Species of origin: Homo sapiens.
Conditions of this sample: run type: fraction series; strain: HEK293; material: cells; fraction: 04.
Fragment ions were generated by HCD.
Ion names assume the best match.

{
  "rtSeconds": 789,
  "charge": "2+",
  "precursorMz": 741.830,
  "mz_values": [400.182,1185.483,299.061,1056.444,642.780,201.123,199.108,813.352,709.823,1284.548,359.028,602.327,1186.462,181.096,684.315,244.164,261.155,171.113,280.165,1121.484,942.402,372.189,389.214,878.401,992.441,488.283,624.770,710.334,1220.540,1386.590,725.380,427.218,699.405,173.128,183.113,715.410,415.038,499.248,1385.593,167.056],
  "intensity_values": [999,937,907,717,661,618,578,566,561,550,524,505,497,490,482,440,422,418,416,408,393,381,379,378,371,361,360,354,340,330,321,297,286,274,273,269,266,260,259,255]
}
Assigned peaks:
171.11,a2
181.10,b2-18
199.11,b2
280.17,b3-18
427.22,b4
642.78,y10(2+)
684.32,y5
813.35,y6
878.40,y7-64
942.40,y7
992.44,y8-64
1056.44,y8
1121.48,y9-64
1185.48,y9
1284.55,y10
1385.59,y11
1386.59,y11 isotope
Call: PTVENEETFM(+15.99)NR
P(correct): 99%
Mods: oxidation on M10
Molecular formula: C61H95N17O24S
Explained intensity: 46%
Protein: Mortality factor 4-like protein 1 (MORF4L1, Q9UBU8)
Location: 181-192
Measured neutral mass: 1481.645 Da
Order taken from the database: T8-R12